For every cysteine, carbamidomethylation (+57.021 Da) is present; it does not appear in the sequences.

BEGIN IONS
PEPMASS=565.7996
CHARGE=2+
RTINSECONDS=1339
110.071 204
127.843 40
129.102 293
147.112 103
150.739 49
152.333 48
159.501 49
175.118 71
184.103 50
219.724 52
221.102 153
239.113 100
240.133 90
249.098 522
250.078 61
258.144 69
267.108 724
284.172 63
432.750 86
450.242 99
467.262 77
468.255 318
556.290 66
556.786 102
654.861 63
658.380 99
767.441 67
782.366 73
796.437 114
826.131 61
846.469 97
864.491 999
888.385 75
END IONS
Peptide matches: {"EHPTVVPSHK": "confident"}
Monoisotopic mass: 1129.5880 Da | Matched intensity: 70% | Bonds covered: 5 of 9 | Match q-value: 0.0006 | From protein: Chloride channel CLIC-like protein 1 (CLCC1, Q96S66) | Protein positions: 454-463 | Taxon: Homo sapiens | Precursor neutral mass: 1129.585 Da
Assigned peaks:
imm(H)	110.071
y(1)-H2O	129.102
y(1)	147.112
a(2)	239.113
b(2)-H2O	249.098
b(2)	267.108
y(2)	284.172
y(8) 2+	432.750
y(4)-H2O	450.242
y(4)	468.255
y(7)	767.441
y(8)	864.491

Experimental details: Taxon: Homo sapiens. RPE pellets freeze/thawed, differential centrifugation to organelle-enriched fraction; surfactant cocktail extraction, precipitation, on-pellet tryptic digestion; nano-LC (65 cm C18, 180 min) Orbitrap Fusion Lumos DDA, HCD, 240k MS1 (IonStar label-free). Proteolytic enzyme: trypsin. Source instrument: Orbitrap Fusion Lumos.